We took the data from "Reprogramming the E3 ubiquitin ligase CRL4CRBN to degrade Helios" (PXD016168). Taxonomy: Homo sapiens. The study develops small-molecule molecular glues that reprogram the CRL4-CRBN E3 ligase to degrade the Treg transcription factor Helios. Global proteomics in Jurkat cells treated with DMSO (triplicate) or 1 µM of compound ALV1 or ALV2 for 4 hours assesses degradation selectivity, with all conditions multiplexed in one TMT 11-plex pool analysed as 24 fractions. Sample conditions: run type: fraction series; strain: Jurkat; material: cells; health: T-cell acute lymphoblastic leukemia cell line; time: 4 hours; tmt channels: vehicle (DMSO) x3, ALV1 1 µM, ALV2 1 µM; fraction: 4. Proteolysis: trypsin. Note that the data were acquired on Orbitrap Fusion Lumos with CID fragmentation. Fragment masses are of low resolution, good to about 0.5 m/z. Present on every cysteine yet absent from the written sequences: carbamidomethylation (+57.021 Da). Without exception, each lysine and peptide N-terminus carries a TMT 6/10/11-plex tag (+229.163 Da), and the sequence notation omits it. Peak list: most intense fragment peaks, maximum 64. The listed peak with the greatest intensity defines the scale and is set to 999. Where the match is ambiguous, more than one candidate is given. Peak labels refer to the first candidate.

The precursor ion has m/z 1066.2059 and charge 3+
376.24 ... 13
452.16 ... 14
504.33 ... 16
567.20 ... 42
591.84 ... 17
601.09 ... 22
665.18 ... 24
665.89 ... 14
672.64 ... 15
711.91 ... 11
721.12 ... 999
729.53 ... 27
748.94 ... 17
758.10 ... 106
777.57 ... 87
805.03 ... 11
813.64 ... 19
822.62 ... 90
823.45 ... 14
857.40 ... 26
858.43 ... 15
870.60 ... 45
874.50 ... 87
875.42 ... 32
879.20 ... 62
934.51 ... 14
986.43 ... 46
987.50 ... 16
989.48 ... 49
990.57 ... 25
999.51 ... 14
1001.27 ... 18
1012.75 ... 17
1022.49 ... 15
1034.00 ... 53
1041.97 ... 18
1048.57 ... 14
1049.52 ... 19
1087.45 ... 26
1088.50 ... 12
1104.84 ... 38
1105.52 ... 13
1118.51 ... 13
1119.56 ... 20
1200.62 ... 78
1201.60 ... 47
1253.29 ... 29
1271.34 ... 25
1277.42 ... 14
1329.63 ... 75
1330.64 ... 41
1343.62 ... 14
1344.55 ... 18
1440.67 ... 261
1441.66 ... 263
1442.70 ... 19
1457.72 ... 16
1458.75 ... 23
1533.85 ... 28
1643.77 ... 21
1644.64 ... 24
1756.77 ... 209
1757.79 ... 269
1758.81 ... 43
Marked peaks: 874.50 y5 | 989.48 y6 | 1440.67 y10 | 721.12 y10^2 | 870.60 y13^2 | 986.43 b8 | 1087.45 b9 | 1200.62 b10 | 1329.63 b11 | 1457.72 b12 | 729.53 b12^2 | 758.10 b13^2 | 1643.77 b14 | 822.62 b14^2 | 1756.77 b15 | 777.57 y11^2 or y4 | 875.42 y5 iso1 | 987.50 b8 iso1 | 990.57 y6 iso1 | 1088.50 b9 iso1 | 1330.64 b11 iso1 | 1441.66 y10 iso1 | 1644.64 b14 iso1 | 1757.79 b15 iso1
Assignment: VGAN(deam)GEVETLEQGELPPQEDPSWQK
Conf.: 0.90
Intensity explained: 77%; Protein: Transcriptional repressor CTCF (CTCF, P49711); Location: 169-193; Measured neutral mass: 3195.596 Da